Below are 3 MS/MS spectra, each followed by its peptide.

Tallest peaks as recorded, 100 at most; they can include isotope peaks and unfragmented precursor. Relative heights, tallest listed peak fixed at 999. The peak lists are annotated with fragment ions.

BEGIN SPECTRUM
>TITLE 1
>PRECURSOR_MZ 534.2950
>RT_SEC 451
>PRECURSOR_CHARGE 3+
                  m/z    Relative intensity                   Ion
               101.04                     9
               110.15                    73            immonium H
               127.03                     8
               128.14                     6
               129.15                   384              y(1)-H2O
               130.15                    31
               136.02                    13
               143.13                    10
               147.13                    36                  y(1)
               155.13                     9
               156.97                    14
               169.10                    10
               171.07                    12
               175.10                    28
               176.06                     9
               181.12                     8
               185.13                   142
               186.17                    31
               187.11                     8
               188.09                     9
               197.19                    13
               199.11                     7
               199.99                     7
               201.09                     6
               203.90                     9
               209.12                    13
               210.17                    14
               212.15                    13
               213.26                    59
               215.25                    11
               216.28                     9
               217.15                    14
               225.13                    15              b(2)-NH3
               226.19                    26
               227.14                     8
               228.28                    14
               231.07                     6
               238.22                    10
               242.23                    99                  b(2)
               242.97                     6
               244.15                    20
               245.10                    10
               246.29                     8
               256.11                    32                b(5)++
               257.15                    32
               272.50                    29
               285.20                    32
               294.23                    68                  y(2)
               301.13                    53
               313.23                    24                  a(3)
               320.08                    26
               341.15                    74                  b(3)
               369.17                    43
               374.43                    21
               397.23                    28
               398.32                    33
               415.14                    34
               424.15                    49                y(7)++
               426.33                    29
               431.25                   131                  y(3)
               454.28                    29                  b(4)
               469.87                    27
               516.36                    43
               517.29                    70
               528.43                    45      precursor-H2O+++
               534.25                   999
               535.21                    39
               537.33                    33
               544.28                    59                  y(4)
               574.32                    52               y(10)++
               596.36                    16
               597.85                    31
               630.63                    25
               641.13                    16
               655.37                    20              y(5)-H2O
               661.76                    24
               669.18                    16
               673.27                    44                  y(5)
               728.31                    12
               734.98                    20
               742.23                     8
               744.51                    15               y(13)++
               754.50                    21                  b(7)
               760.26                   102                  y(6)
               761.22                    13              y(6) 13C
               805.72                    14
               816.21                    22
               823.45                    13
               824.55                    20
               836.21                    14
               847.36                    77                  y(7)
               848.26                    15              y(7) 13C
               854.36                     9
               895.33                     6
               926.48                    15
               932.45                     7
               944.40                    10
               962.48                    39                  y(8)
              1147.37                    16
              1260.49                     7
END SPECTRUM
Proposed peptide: LKVIGQDSSEIHFK (prob. 0.99)

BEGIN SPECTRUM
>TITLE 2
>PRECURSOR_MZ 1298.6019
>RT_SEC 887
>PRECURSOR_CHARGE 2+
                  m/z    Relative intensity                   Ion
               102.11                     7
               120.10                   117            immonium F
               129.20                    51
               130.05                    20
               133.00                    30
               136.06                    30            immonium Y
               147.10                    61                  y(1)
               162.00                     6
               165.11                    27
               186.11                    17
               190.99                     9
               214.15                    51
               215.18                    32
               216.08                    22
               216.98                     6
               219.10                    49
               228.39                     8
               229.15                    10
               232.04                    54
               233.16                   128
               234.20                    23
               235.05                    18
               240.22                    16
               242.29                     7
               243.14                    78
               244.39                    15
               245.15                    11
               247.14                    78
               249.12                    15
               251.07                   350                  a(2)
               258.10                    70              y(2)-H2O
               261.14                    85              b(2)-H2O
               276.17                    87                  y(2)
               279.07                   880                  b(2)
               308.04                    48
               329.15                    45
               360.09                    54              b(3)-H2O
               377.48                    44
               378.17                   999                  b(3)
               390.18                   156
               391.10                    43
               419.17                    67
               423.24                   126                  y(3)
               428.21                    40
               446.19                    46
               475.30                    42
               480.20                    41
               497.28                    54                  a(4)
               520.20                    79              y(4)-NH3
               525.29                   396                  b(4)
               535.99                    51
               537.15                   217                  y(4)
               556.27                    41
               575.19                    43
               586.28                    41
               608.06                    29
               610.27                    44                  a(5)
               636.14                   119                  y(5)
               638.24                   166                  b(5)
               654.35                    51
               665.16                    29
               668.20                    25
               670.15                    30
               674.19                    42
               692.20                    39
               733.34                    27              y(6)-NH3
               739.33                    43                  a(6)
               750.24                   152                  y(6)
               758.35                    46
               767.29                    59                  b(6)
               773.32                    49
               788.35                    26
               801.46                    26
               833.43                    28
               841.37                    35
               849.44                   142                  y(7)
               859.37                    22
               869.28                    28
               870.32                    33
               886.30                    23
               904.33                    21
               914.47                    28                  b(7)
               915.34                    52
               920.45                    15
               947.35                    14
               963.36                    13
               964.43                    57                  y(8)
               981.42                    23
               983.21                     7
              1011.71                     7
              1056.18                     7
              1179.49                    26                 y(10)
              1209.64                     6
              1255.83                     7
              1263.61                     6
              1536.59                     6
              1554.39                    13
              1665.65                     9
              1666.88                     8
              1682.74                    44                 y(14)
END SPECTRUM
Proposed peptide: DYVFIEFC(cam)VEDSKDVNVNFEK (prob. 0.99)

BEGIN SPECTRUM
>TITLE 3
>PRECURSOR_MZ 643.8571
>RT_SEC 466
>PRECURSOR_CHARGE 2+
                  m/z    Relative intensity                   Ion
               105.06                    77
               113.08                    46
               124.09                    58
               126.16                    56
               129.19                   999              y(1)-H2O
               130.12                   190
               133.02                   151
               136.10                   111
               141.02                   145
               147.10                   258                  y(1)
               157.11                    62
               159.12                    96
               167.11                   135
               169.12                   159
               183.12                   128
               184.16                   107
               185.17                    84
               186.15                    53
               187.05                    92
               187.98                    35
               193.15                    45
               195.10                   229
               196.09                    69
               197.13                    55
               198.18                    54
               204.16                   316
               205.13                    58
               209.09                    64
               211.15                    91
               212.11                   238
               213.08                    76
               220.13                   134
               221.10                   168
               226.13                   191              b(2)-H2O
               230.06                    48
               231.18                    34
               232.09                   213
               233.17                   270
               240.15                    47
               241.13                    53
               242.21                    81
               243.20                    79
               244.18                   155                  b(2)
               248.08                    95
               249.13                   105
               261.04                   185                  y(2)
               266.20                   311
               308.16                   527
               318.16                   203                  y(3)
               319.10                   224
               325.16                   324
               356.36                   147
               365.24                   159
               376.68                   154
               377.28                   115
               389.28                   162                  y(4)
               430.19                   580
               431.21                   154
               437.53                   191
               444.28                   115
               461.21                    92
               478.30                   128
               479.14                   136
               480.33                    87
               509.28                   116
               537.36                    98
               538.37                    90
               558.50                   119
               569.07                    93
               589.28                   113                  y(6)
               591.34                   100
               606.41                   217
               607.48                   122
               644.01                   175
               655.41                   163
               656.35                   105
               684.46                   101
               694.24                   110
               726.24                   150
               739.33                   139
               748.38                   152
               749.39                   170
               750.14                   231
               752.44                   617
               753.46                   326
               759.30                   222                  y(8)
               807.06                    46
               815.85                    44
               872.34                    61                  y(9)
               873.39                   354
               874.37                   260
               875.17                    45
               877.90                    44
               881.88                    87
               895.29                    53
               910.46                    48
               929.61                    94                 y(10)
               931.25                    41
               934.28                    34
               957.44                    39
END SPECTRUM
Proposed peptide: DKNGLGLSLAGNK (prob. 0.90)

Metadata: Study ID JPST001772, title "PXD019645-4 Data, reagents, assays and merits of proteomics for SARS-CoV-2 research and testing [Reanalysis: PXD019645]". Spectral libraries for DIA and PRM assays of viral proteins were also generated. Cell lysates digested, fractionated, analysed by LC-MS/MS on an Orbitrap Fusion Lumos. Enzyme used for proteolysis: trypsin. Instrument used: Orbitrap Fusion Lumos. The fragment scans are low resolution (about ±0.5 m/z).